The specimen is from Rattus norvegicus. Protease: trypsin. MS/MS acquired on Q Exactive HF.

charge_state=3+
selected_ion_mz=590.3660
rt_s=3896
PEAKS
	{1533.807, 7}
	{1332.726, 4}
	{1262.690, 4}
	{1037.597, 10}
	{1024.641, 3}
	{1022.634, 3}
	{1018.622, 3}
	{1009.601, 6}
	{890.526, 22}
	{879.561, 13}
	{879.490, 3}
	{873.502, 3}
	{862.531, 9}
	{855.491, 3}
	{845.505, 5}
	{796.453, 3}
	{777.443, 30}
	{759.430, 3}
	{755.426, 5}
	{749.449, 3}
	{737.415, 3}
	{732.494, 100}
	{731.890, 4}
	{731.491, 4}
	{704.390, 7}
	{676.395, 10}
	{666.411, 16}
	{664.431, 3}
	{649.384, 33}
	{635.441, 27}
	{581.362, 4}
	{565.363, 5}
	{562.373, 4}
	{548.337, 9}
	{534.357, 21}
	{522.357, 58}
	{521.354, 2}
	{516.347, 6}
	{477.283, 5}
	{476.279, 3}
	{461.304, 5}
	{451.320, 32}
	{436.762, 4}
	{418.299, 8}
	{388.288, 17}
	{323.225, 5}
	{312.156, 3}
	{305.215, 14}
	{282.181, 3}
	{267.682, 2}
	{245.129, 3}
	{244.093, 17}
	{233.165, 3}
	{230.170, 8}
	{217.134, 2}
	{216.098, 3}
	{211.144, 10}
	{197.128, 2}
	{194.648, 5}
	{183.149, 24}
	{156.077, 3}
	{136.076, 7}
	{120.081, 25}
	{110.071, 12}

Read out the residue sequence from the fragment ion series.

The precursor, m/z 590.3660 with charge state 3+, has neutral mass 1768.076 Da.

y ladder, starting at 19.018 for water plus a proton, read from the C-terminus:
y1 451.320: +432.302 = K(+304.21)
y2 522.357: +71.037 = A
y3 635.441: +113.084 = L/I
y4 732.494: +97.053 = P
y5 879.561: +147.067 = F
The whole peptide (MH+) lies 889.52 above the last y ion, matching an unread stretch

b ions: N-terminus first, starting mass one proton (1.007):
b2 534.357: +533.350 = a gap, perhaps K(+304.21) + T
b3 649.384: +115.027 = D
b4 777.443: +128.059 = Q
b5 890.526: +113.083 = L/I
b6 1037.597: +147.071 = F

Reading, N- to C-terminus: <gap 533.350>DQLFPLAK[TMTpro] (unresolved stretches are given as masses). I and L are not distinguished.

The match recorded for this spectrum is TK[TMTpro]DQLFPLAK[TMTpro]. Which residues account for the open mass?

The gap of 533.350 is TK[TMTpro], calculated 533.350.
Its calculated mass is 1768.074 Da, and the precursor gives 1768.076.

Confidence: 0.99
What each peak is: 732.494 = y4, 522.357 = y2, 649.384 = b3, 451.320 = y1, 777.443 = b4, 635.441 = y3, 120.081 = immonium F, 183.149 = internal-PL-CO, 890.526 = b5, 534.357 = b2, 244.093 = internal-DQ, 305.215 = intact tag, 879.561 = y5, 211.144 = internal-PL, 1037.597 = b6, 676.395 = internal-K[TMTpro]DQ, 548.337 = internal-K[TMTpro]D, 862.531 = y5-NH3, 1009.601 = a6, 516.347 = b2-H2O, 436.762 = b5-H2O++, 749.449 = a4, 759.430 = b4-H2O, 282.181 = internal-PLA, 873.502 = b5-NH3, 216.098 = internal-DQ-CO, 245.129 = internal-FP, 217.134 = internal-FP-CO, 267.682 = b2++